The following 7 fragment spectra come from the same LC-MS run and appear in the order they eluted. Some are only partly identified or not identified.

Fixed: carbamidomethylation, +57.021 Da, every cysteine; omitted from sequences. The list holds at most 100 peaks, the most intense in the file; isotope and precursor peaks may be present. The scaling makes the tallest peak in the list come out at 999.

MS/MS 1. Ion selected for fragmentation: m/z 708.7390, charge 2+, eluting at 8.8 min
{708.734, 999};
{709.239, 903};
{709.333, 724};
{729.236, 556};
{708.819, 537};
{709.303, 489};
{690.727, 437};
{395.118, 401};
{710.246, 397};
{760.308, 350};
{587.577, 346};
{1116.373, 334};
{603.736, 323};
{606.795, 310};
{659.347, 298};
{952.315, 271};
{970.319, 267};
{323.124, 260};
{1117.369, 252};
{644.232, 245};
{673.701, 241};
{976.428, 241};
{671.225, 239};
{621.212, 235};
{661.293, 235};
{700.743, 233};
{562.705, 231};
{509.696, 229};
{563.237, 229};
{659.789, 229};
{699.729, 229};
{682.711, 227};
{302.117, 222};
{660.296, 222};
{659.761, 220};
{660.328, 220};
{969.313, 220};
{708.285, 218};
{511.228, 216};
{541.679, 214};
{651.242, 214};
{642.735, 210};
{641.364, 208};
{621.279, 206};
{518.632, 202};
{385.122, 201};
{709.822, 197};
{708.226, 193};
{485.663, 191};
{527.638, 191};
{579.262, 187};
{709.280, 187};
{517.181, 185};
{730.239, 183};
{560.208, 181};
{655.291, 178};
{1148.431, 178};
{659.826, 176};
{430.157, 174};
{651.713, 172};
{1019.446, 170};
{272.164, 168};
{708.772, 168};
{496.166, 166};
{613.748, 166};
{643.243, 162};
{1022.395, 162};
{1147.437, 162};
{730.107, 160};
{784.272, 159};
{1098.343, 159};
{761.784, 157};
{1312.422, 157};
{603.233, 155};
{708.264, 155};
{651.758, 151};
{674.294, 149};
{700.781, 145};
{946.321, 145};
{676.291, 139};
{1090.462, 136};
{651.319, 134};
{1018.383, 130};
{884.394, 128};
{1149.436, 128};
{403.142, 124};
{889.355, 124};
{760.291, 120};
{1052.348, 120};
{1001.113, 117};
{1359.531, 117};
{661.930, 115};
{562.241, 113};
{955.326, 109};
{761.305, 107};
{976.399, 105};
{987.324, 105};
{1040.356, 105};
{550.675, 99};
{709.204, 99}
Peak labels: none
Suggested sequence: unidentified

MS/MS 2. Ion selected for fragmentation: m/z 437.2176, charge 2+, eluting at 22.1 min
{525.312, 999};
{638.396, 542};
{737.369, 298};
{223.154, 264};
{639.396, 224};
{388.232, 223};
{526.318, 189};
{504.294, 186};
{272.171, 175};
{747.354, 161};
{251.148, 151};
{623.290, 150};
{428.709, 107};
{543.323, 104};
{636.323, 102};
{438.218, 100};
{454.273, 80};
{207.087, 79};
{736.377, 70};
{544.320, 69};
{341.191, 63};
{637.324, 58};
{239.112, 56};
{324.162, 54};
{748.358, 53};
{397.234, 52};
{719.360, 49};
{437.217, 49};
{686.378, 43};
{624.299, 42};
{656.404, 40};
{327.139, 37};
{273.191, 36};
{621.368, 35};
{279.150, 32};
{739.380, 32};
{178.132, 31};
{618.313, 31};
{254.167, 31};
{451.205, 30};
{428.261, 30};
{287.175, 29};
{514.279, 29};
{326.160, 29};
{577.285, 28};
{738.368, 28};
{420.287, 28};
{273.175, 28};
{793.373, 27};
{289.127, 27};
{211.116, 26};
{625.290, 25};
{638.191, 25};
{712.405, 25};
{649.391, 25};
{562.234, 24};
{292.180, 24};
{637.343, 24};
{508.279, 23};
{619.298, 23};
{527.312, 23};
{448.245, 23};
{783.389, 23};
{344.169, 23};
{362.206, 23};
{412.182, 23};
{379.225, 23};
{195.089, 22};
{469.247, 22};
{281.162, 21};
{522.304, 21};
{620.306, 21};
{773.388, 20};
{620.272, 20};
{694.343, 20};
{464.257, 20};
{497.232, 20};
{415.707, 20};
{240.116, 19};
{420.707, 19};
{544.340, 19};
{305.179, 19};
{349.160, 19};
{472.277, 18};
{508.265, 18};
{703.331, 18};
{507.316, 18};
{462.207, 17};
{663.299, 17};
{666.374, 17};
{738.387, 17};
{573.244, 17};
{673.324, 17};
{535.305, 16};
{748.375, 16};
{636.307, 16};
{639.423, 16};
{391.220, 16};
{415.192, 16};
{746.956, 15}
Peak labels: 525.31 y(5)-98 | 638.40 y(6)-98 | 223.15 a(2) | 639.40 y(6)-98 13C | 388.23 prec-98(2+) | 526.32 y(5)-98 13C | 504.29 b(5)-98 | 272.17 y(2) | 251.15 b(2) | 623.29 y(5) | 428.71 prec-17(2+) | 454.27 y(4)-98 | 736.38 y(6) | 341.19 y(3)-98 | 437.22 prec(2+) | 624.30 y(5) 13C | 273.18 y(2) 13C
Suggested sequence: HLALS(ph)PR, 0.60 or HIALS(ph)PR, 0.25 or something else, 0.15
These differ only by I and L, which have the same mass.

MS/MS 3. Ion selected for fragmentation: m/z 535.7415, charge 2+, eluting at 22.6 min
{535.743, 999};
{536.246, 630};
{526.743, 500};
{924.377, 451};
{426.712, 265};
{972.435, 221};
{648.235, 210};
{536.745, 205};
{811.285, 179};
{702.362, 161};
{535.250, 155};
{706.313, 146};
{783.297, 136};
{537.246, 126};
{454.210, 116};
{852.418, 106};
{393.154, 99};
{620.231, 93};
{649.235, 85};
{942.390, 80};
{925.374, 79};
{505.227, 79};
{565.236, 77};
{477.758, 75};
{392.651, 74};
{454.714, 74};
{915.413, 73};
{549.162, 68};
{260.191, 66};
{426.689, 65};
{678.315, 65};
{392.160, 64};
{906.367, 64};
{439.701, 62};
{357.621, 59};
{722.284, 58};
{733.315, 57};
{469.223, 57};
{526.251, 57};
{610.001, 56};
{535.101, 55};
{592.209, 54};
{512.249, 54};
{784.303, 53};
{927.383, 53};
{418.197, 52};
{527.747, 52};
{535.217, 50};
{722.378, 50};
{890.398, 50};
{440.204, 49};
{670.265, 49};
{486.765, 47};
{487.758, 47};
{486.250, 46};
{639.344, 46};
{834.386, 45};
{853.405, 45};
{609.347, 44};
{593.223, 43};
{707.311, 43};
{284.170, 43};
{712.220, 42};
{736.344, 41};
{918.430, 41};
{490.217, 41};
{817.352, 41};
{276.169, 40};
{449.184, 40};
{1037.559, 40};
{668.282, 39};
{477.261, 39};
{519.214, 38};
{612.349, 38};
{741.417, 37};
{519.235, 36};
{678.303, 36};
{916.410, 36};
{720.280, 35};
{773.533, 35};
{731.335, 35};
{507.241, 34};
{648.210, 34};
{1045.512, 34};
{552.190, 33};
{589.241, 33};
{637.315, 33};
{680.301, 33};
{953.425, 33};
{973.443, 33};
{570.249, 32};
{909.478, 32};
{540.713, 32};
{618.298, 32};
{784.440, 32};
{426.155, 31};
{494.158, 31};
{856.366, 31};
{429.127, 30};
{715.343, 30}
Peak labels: none
Suggested sequence: unassigned

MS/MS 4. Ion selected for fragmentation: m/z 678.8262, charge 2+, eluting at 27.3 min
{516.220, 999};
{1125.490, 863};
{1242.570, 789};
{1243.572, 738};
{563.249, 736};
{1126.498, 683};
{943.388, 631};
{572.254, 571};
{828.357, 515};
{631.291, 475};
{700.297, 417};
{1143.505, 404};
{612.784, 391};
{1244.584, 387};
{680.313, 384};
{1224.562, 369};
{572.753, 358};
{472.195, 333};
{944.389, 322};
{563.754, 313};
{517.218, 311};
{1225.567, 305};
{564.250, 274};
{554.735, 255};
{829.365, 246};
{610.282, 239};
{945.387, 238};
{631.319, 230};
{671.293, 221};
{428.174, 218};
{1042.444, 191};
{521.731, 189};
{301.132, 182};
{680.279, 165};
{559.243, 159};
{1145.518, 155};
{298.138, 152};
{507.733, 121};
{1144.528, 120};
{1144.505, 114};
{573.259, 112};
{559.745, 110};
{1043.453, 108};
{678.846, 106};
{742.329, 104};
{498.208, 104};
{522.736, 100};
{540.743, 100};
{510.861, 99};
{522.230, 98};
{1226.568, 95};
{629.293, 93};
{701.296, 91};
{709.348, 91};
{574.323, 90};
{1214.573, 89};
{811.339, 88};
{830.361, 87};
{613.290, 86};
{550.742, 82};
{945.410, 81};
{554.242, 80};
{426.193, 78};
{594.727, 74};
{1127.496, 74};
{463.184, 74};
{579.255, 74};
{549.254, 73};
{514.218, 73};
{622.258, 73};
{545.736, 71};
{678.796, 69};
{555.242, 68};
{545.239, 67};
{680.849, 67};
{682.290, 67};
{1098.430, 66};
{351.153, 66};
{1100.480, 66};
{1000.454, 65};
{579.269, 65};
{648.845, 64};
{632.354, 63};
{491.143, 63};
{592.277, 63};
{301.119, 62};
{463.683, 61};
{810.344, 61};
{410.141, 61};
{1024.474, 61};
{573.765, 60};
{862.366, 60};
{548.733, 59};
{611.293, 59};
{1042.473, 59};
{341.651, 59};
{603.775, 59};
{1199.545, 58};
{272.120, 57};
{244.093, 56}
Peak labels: none
Suggested sequence: no peptide assigned

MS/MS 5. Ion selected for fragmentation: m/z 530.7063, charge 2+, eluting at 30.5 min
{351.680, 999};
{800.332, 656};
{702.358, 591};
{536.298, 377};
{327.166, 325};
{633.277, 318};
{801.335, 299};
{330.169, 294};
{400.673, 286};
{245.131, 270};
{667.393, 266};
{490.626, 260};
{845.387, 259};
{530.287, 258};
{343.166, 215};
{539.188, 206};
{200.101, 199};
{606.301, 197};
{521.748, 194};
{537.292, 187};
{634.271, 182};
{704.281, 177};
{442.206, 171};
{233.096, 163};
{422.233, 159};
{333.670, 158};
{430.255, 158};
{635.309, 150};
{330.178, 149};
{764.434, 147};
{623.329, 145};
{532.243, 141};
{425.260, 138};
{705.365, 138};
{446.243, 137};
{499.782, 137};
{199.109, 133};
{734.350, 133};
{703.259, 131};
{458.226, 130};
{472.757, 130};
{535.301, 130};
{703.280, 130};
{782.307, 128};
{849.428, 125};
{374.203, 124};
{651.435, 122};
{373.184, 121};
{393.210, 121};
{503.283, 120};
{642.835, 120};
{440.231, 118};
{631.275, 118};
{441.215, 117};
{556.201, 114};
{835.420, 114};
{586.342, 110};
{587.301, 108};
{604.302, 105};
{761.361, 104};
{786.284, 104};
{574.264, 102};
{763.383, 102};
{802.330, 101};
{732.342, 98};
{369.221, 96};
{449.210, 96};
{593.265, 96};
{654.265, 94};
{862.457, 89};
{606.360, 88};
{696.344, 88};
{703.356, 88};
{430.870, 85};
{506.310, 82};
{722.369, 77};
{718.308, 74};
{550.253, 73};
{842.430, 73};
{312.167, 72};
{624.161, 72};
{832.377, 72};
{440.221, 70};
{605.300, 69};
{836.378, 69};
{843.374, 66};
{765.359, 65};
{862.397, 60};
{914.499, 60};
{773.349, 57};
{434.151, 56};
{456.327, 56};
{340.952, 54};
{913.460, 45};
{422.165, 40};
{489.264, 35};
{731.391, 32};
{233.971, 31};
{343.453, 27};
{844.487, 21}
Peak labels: none
Suggested sequence: no reliable match

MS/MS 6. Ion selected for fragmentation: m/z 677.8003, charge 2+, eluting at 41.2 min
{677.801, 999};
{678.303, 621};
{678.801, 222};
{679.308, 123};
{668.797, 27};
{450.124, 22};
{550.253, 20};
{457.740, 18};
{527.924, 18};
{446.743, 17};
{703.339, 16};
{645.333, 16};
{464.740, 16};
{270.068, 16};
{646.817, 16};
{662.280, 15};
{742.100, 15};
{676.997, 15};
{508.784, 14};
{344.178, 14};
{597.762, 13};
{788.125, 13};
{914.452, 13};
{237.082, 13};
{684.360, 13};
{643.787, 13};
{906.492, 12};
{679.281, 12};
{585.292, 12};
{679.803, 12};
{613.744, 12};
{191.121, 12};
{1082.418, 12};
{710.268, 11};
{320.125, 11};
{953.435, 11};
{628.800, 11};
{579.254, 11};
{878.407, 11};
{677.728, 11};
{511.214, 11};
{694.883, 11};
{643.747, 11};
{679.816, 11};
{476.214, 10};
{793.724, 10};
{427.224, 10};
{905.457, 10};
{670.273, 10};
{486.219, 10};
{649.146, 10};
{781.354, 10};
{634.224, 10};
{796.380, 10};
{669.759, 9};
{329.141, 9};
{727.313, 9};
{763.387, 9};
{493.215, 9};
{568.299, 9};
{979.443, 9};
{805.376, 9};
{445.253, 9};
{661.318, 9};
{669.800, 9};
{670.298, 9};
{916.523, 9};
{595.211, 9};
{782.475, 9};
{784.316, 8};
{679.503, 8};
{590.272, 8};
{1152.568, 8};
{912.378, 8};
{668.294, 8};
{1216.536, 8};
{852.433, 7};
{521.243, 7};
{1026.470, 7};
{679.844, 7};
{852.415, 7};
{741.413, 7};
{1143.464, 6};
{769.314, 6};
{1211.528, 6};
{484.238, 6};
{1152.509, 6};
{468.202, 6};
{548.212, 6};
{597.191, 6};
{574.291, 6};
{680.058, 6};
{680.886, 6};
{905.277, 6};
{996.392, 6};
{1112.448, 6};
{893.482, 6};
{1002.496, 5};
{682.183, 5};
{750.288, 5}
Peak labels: none
Suggested sequence: no peptide assigned

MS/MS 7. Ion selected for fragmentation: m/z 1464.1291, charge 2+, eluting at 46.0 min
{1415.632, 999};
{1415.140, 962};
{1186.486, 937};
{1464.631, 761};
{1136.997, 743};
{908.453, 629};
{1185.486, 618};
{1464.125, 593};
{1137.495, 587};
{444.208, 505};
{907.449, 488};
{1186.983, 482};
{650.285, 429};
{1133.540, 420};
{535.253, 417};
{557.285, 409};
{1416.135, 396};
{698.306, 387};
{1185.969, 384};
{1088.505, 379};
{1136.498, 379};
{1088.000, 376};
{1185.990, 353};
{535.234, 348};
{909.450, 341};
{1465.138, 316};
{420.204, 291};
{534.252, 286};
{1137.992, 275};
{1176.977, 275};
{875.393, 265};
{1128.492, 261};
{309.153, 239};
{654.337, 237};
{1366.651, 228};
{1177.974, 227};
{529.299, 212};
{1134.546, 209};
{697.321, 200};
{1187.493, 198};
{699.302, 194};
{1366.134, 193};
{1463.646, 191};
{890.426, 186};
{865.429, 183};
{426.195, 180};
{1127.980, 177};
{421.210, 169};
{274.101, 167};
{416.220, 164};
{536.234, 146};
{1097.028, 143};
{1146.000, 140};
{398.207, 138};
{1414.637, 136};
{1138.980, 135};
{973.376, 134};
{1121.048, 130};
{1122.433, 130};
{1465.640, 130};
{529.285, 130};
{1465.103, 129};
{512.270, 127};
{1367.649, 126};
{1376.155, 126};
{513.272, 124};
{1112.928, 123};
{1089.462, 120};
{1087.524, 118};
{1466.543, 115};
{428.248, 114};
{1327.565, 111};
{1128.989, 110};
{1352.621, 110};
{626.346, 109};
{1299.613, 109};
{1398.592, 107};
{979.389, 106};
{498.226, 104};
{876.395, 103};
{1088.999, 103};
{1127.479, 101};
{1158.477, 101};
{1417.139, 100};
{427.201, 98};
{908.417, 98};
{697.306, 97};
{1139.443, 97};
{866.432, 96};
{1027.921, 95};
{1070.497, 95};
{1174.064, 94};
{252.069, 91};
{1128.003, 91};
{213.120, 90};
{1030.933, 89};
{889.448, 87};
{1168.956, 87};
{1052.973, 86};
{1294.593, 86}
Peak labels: none
Suggested sequence: no reliable match

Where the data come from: The sample originates from Homo sapiens. Proteolytic enzyme: trypsin. Instrument = autoflex.